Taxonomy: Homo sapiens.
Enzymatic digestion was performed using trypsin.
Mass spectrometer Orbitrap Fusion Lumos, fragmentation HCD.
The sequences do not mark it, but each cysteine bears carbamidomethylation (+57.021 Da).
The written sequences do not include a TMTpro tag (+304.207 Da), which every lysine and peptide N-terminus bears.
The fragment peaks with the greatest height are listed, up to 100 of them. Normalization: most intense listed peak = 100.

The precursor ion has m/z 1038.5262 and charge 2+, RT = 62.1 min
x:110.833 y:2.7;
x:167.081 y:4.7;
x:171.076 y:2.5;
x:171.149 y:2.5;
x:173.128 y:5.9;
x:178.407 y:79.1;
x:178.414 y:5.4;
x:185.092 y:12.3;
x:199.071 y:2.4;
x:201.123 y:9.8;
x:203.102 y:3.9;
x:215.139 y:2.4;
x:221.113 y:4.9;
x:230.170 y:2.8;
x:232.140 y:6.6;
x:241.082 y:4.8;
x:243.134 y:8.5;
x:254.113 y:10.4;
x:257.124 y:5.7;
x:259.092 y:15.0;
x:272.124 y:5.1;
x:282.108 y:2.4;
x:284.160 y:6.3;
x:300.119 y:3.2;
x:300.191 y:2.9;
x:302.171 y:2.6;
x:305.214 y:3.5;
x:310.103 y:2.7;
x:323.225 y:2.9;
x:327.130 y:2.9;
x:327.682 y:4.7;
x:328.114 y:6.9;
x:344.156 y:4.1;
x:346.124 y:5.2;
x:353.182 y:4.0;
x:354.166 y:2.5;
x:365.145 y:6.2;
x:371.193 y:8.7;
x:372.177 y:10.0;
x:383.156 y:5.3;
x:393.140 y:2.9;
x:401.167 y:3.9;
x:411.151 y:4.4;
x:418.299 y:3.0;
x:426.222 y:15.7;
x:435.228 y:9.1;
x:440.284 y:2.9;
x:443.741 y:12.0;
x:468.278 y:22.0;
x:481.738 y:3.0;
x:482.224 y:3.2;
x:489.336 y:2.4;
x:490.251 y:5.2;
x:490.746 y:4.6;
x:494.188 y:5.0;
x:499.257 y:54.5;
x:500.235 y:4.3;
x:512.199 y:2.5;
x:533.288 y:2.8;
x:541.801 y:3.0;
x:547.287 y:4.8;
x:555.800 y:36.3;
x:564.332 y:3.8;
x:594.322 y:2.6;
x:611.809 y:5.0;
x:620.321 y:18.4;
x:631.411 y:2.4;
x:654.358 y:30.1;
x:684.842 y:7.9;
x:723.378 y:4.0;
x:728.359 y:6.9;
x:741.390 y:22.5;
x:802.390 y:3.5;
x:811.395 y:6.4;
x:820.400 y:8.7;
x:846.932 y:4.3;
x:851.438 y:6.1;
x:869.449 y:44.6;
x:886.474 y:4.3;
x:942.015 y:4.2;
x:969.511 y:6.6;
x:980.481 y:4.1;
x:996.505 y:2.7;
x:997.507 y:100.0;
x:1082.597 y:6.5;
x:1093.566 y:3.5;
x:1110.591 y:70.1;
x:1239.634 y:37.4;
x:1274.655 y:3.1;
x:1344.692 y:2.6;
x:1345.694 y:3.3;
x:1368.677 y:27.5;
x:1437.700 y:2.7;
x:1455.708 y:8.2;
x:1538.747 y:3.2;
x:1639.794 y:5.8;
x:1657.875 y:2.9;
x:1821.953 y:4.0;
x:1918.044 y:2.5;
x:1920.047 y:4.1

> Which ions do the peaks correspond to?
221.113 y2 +TT, 468.278 b1 +Y, 654.358 b2 +W, 741.390 b3 +S, 869.449 b4 +Q, 997.507 b5 +Q, 1110.591 b6 +I, 1239.634 b7 +E, 1368.677 b8 +E, 1455.708 b9 +S, 203.102 y2-H2O, 302.171 y3-H2O, 723.378 b3-H2O, 851.438 b4-H2O, 980.481 b5-NH3, 1093.566 b6-NH3, 1437.700 b9-H2O, 1538.747 b10-H2O, 1639.794 b11-H2O, 440.284 a1, 969.511 a5, 1082.597 a6, 173.128 internal-TV-CO, 201.123 internal-TV, 215.139 internal-IE-CO, 241.082 internal-EE-H2O, 243.134 internal-IE, 257.124 internal-QQ, 259.092 internal-EE, 300.191 internal-TVV, 328.114 internal-EES-H2O, 344.156 internal-SQQ, 346.124 internal-EES, 353.182 internal-QIE-H2O, 354.166 internal-IEE-H2O, 371.193 internal-QIE, 372.177 internal-IEE, 500.235 internal-QIEE, 305.214 cleaved tag

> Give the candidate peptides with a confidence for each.
YWSQQIEESTTVVTT (confidence 99%)

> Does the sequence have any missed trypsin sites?
There are none.

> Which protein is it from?
Keratin, type I cytoskeletal 18 (KRT18, P05783), residues 270 to 284.